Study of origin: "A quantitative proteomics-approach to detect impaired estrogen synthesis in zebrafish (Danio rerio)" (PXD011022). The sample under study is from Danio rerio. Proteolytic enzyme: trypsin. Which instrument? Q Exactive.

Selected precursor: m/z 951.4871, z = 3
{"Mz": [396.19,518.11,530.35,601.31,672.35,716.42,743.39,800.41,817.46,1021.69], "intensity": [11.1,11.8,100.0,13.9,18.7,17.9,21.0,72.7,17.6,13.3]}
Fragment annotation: y3 (530.35); y5 (716.42); y6 (817.46); b4 (601.31); b5 (672.35); b6 (743.39); b7 (800.41); internal P(+15.99)GPQ (396.19)
Ranking: {"(+229.16)-GEQGAAGPP(+15.99)GFQGLP(+15.99)GPQGATGEPGK(+229.16)": "long shot, 30%"}